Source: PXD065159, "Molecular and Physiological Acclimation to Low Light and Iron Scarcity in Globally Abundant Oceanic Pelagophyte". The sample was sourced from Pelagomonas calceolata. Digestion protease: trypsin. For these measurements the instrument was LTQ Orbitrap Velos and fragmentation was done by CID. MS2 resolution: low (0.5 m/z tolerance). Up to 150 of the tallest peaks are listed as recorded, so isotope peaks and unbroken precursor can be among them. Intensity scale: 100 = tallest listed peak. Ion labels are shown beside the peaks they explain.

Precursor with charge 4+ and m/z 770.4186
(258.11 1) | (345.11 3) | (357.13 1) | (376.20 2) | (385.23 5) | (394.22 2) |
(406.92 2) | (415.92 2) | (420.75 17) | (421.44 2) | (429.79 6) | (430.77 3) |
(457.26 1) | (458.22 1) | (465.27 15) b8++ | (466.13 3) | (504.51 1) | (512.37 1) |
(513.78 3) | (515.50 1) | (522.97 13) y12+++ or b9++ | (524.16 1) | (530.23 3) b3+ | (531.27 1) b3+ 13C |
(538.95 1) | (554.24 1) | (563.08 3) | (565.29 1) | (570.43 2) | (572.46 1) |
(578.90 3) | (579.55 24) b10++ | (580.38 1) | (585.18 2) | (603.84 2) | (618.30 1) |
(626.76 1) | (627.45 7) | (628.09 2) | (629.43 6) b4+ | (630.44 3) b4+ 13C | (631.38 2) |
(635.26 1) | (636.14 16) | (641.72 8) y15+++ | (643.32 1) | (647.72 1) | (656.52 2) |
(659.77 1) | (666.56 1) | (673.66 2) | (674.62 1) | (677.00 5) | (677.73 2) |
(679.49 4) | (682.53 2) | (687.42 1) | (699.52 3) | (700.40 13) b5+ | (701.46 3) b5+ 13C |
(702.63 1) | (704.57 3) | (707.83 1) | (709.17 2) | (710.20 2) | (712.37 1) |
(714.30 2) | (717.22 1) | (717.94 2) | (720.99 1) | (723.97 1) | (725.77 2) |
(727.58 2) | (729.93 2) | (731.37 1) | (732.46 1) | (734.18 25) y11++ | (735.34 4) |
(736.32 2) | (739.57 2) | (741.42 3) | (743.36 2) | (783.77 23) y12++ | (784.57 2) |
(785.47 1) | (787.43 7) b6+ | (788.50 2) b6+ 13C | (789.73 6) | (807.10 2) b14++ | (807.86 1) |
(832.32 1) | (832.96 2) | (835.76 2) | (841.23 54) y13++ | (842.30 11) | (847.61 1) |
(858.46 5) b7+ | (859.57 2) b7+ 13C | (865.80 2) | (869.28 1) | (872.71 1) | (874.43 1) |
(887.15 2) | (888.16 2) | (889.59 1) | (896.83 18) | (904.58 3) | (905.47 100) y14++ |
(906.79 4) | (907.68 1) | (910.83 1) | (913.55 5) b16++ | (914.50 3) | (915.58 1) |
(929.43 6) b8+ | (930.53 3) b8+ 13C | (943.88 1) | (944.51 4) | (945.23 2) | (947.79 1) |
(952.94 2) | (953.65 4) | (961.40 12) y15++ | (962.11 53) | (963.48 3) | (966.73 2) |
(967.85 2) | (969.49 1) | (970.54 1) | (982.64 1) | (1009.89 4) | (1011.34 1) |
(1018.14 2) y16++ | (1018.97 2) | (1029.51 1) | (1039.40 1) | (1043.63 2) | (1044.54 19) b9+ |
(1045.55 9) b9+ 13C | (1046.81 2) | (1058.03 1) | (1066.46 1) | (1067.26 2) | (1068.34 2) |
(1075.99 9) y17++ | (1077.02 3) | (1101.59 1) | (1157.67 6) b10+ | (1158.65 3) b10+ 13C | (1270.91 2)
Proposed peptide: (+229.16)-QGDVASAADILQDVNVETYGALSK(+229.16)R
Certainty: very high
PTMs: a TMT 6/10/11-plex tag on the N-terminus and a TMT 6/10/11-plex tag on K24 | Calculated mass: 3077.6399 Da | Explained intensity: 53% | Bonds covered: 13 of 24 | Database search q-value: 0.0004 | From protein: PCI domain-containing protein (PCAL00307_LOCUS16689, A0A7S4A230) | Organism: Pelagomonas calceolata | Measured neutral mass: 3077.645 Da | Stretches of unproven order: Q1-D3, N15-V16, E17-R25